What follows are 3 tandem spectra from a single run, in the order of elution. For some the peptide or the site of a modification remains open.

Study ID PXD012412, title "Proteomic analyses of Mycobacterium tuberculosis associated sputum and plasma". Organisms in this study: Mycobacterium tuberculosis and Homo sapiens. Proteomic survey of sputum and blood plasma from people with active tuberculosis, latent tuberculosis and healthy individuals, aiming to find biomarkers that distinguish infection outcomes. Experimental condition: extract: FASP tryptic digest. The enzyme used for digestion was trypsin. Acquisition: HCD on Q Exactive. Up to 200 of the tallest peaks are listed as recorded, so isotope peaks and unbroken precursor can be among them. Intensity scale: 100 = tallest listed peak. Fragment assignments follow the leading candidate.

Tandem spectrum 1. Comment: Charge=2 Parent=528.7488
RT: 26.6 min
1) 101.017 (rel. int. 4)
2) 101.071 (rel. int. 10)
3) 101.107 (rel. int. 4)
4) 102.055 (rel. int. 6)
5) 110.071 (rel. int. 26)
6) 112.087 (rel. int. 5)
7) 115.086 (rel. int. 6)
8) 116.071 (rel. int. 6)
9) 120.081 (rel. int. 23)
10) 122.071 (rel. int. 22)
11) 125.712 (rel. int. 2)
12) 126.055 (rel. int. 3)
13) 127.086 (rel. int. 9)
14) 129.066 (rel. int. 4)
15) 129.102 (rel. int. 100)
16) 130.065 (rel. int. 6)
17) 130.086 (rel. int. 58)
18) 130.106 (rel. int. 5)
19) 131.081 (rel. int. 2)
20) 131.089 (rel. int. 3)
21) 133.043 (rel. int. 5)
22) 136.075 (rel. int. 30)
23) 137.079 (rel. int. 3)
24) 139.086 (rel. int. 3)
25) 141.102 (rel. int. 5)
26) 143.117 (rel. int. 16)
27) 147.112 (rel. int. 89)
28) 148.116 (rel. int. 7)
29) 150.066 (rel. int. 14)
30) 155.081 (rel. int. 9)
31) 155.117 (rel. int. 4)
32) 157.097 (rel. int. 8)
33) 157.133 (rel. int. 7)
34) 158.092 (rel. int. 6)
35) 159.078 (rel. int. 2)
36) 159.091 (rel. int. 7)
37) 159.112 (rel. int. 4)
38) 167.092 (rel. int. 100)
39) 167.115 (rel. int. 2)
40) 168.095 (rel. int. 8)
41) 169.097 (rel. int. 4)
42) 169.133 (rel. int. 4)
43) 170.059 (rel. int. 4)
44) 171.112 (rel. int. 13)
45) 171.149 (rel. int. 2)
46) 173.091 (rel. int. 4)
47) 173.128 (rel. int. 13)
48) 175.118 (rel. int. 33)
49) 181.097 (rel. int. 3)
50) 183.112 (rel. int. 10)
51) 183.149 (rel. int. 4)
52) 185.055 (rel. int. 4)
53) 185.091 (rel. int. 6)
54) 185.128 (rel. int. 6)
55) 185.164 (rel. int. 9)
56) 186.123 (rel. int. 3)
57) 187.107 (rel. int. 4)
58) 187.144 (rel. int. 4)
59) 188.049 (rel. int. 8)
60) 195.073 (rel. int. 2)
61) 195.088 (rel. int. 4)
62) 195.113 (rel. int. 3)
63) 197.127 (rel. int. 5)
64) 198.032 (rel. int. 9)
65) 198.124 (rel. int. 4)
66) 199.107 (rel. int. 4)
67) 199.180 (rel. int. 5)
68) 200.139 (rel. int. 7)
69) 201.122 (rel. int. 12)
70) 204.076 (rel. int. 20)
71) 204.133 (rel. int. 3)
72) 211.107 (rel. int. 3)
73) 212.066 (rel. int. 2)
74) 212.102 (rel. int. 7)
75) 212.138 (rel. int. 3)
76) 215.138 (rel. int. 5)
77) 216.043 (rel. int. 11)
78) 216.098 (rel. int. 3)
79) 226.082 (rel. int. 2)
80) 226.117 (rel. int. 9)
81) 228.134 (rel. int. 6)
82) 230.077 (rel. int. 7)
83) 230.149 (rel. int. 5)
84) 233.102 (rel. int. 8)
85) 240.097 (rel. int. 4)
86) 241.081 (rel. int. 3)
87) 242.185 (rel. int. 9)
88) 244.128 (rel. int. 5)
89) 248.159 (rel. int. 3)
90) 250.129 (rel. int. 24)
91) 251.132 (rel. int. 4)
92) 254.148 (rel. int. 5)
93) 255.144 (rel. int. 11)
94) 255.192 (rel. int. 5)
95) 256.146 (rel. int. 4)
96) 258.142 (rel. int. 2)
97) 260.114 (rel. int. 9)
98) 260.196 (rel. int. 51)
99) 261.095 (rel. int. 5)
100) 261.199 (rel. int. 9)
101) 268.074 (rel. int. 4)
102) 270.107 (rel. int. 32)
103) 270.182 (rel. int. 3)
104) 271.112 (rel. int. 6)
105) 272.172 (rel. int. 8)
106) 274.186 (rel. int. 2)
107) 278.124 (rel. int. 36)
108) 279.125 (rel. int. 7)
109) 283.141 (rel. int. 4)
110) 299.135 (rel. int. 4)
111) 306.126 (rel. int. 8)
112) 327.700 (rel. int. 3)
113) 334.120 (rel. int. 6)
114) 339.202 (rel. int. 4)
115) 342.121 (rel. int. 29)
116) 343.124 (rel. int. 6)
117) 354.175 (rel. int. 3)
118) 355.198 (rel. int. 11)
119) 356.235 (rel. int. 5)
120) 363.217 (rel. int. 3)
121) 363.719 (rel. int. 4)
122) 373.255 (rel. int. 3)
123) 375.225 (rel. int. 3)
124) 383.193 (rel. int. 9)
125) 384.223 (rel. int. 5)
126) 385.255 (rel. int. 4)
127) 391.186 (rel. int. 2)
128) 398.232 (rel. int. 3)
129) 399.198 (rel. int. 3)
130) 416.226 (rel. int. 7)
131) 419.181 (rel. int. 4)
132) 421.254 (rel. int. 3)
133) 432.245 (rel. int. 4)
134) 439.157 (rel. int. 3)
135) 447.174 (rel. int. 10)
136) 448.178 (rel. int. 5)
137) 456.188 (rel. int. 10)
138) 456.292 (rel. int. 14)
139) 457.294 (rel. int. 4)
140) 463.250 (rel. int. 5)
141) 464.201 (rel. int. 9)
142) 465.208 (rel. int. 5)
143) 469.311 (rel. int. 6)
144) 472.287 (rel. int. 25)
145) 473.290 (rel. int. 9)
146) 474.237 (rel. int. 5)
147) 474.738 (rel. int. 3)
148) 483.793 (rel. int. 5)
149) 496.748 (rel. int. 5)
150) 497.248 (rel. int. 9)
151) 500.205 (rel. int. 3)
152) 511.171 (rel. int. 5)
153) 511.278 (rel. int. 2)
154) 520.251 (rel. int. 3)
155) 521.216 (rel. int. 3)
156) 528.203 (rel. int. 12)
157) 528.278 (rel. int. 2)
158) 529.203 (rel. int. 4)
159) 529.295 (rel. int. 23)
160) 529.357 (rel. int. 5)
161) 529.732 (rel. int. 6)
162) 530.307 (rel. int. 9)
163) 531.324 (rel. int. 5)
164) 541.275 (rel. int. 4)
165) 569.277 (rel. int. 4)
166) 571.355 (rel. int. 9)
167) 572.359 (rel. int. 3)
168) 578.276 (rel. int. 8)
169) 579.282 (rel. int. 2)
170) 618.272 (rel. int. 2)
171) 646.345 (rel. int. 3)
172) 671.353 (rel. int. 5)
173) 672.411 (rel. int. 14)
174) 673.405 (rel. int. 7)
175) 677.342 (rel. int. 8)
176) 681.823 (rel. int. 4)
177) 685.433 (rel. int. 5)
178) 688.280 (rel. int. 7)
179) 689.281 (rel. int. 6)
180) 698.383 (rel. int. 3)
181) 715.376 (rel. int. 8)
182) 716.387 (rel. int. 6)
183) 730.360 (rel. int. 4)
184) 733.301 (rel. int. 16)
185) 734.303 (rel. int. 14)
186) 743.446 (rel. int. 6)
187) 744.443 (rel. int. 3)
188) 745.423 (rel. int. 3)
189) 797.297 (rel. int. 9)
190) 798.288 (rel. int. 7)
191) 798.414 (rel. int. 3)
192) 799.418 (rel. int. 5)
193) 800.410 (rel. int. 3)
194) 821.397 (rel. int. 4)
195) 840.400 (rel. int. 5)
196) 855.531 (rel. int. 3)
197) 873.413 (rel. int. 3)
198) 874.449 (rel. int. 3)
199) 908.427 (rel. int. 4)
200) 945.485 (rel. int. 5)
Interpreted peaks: -
Possible peptides: unknown
Precursor neutral mass: 1055.483 Da

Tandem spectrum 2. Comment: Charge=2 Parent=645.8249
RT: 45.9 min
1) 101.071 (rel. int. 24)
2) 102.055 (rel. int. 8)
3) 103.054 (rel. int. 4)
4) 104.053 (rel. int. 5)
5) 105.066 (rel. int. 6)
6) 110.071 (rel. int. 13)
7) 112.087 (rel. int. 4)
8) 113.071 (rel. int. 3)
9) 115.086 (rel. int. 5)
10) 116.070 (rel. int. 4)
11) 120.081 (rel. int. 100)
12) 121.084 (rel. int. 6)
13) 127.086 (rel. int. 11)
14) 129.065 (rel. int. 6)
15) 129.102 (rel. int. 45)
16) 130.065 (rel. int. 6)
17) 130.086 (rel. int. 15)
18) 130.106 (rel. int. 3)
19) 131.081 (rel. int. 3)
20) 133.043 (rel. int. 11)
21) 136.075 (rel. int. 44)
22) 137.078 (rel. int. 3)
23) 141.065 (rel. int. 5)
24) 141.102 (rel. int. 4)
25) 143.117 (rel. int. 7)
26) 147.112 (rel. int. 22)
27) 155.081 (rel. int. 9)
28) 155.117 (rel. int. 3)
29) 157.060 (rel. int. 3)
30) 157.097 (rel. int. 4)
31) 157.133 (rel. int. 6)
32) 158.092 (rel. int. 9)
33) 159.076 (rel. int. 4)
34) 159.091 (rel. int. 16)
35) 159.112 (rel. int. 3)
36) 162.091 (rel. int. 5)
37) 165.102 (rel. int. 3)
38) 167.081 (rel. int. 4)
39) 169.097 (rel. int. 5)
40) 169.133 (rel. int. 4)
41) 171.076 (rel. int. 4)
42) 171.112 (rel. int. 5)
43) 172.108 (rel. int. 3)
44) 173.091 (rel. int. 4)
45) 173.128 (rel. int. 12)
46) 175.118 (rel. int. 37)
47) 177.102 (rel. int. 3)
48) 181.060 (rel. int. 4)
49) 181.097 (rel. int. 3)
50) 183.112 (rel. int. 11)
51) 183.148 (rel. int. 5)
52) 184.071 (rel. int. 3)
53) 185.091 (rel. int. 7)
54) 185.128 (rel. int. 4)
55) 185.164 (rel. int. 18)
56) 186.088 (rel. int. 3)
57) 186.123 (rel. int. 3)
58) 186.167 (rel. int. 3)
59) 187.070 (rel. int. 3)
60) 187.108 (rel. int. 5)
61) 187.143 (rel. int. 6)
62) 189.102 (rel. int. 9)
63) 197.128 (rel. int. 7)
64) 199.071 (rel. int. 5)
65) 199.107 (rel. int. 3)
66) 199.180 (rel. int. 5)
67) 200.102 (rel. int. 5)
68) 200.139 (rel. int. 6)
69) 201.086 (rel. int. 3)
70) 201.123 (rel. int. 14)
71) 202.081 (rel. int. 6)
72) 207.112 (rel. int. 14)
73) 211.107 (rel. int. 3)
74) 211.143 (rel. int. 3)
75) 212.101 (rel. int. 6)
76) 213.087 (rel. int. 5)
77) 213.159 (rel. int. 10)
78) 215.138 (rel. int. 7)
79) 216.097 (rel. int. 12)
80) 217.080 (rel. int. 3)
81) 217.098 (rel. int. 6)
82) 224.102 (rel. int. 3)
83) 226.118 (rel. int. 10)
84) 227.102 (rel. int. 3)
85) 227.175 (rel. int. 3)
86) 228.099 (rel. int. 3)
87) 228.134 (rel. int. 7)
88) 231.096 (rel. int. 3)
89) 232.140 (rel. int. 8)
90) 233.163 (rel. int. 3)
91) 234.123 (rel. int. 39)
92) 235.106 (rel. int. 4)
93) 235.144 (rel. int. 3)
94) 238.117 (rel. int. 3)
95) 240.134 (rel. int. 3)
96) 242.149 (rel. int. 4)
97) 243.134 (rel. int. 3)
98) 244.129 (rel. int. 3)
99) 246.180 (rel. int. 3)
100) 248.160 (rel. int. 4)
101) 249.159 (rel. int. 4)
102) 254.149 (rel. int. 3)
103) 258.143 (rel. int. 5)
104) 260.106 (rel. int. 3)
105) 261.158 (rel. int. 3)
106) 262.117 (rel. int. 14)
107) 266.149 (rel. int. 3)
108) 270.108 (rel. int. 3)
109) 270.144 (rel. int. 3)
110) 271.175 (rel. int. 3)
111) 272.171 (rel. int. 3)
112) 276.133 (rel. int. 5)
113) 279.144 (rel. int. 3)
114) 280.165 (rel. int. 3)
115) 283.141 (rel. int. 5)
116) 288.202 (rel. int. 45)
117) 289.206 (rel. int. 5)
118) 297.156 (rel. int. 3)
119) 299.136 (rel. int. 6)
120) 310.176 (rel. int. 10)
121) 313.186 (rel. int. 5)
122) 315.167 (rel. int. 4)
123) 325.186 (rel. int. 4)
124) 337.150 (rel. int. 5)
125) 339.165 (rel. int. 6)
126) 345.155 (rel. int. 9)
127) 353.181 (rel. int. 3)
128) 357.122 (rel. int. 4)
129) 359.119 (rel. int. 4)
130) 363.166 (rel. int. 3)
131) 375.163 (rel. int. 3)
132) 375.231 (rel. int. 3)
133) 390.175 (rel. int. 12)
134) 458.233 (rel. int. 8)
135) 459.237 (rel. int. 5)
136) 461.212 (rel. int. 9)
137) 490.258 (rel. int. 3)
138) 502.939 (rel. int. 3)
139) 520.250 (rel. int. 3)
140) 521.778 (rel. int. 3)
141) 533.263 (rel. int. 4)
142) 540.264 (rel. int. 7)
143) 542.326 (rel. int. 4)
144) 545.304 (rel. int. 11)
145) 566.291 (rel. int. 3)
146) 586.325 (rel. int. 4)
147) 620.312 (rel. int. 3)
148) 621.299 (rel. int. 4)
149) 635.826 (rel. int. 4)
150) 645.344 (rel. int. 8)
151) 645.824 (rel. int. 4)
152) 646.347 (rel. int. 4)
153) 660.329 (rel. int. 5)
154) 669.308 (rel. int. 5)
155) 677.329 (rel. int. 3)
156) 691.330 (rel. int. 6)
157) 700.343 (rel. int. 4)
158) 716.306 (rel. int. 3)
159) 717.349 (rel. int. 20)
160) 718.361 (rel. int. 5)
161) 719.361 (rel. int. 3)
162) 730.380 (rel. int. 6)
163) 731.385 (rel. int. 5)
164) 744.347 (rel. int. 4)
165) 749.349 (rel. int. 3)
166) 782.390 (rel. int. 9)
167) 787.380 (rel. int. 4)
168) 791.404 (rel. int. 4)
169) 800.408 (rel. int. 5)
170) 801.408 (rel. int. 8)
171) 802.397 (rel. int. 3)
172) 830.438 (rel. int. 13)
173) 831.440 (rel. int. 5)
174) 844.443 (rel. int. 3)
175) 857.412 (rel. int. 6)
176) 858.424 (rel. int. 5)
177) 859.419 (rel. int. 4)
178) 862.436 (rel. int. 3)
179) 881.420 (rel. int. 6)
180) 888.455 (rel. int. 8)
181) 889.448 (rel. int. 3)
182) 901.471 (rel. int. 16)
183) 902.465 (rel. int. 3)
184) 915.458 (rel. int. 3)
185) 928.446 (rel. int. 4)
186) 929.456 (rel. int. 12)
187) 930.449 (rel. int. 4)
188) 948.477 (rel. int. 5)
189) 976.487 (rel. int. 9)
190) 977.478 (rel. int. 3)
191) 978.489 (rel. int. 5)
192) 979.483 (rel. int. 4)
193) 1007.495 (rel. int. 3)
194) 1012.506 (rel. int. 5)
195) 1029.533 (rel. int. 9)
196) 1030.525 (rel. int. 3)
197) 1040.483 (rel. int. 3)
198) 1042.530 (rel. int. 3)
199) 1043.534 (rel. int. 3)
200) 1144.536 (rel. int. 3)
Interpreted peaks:
175.118,y1 +R
288.202,y2 +I
545.304,y5 +AAD
660.329,y6 +D
717.349,y7 +G
830.438,y8 +L
901.471,y9 +A
1029.533,y10 +Q
262.117,b2 +[+57.0215]-GF
390.175,b3 +Q
461.212,b4 +A
158.092,y1-NH3
271.175,y2-NH3
1012.506,y10-NH3
234.123,a2
645.824,prec^2
242.149,ALG internal
313.186,QAL internal
101.071,immonium Q
112.087,immonium R-NH3
120.081,immonium F
121.084,immonium F+i
289.206,y2+i
831.440,y8+i
Possible peptides:
1) [+57.0215]-GFQALGDAADIR, 70%
Precursor neutral mass: 1289.635 Da

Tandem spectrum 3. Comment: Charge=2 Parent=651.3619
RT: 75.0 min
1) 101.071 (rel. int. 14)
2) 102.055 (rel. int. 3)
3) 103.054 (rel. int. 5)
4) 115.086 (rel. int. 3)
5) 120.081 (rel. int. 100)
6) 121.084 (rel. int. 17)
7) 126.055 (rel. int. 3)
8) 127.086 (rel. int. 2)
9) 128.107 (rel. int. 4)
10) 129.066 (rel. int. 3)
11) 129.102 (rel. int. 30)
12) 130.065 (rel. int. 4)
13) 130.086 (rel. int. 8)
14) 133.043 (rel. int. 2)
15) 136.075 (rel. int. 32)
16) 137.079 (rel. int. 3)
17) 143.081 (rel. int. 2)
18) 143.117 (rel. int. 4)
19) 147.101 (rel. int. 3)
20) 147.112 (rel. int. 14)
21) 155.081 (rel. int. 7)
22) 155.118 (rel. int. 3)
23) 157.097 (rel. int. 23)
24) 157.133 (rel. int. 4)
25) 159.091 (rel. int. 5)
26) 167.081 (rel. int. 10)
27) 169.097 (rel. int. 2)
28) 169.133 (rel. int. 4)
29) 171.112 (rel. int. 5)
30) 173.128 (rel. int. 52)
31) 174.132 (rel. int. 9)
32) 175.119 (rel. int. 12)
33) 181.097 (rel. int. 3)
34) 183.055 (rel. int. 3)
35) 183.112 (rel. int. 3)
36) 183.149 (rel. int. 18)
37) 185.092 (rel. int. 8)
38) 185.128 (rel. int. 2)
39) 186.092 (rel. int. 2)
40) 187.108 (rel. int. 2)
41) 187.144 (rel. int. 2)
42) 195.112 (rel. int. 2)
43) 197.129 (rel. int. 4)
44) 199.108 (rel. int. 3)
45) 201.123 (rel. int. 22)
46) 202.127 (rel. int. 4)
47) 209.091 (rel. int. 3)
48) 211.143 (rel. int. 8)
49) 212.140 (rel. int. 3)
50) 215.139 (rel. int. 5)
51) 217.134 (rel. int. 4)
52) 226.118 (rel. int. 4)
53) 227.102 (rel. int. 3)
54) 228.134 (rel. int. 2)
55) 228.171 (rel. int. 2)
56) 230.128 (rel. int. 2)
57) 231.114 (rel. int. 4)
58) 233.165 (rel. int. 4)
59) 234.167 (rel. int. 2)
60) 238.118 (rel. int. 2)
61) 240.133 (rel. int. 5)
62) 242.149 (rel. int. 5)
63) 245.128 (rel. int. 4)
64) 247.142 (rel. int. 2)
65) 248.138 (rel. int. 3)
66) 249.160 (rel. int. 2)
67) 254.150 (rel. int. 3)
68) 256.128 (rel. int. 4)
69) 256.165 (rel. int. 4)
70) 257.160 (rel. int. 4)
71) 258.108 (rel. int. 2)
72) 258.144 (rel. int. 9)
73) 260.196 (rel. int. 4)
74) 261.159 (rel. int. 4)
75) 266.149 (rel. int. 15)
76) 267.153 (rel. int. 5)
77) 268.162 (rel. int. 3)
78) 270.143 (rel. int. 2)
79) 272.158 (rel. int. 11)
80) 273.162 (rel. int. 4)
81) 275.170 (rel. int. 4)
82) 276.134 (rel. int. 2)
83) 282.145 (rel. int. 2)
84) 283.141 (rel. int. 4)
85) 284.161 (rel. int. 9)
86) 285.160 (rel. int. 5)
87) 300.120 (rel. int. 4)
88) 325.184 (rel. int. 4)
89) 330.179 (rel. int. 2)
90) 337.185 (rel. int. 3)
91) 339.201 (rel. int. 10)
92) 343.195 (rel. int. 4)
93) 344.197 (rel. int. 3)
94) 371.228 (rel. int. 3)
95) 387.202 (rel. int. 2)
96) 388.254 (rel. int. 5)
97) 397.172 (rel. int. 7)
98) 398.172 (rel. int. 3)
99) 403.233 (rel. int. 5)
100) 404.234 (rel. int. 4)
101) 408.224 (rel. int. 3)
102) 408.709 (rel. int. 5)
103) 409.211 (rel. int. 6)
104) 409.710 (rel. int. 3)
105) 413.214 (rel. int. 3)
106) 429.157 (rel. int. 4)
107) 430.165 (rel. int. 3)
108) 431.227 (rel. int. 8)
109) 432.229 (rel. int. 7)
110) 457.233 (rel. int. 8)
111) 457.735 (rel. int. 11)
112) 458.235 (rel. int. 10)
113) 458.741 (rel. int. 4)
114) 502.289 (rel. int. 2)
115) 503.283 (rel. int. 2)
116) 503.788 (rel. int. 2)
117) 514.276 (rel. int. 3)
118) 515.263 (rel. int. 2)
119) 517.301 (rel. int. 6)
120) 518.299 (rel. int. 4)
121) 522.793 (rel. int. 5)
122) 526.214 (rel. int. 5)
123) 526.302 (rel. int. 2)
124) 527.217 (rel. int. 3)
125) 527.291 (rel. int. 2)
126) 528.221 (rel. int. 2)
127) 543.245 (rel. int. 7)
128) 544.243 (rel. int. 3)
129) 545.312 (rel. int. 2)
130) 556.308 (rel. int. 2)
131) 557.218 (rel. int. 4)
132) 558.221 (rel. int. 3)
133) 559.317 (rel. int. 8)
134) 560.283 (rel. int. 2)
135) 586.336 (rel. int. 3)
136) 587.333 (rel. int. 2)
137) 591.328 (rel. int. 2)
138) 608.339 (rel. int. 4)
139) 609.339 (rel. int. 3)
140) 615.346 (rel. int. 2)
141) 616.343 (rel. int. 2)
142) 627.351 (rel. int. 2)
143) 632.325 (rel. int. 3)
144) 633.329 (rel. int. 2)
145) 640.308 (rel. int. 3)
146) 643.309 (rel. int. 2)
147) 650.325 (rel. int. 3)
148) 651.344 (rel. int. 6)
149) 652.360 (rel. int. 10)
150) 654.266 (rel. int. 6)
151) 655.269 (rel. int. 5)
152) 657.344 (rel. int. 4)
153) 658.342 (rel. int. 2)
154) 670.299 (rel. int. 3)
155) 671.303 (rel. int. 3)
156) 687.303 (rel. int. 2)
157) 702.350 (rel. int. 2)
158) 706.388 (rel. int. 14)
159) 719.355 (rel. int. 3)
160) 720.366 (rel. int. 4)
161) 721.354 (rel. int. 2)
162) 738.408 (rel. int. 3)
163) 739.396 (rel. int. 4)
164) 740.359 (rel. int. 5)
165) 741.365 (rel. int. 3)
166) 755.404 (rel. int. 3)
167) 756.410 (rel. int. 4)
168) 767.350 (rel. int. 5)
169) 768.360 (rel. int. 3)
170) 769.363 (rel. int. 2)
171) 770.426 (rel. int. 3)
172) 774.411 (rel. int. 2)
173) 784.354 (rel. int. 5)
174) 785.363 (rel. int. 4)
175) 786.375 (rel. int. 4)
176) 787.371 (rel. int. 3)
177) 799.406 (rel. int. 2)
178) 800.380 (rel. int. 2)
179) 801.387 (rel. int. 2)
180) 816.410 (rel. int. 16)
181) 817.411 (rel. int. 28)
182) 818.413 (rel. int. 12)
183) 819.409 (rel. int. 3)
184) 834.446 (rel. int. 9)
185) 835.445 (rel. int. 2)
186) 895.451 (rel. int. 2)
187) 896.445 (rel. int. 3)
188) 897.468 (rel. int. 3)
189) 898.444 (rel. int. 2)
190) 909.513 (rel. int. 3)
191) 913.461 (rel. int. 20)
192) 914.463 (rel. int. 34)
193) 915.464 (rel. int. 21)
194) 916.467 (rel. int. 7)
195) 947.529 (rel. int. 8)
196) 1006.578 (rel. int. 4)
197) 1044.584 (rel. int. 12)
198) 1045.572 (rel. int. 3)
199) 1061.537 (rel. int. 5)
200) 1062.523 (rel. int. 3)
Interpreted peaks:
147.112,y1 +K
275.170,y2 +Q
388.254,y3 +L
559.317,y5 +GN
706.388,y6 +F
834.446,y7 +Q
947.529,y8 +L
1044.584,y9 +P
522.793,y9^2
157.097,b1 +[+43.0058]-L
258.144,b2 +T
914.463,b8
130.086,y1-NH3
257.160,y2-H2O
371.228,y3-NH3
817.411,y7-NH3
409.211,y7-NH3^2
514.276,y9-NH3^2
240.133,b2-H2O
337.185,b3-H2O
129.102,a1
339.201,PLQ internal
413.214,GNLQ internal
101.071,immonium Q
120.081,immonium F
121.084,immonium F+i
409.710,y7-NH3^2+i
818.413,y7-NH3+i
835.445,y7+i
915.464,b8+i
916.467,b8+2i
Possible peptides:
1) [+43.0058]-LTPLQFGNLQK, 85%
Cleavages seen: 9 of 10
Precursor neutral mass: 1300.709 Da
Stretches of unproven order: G7-N8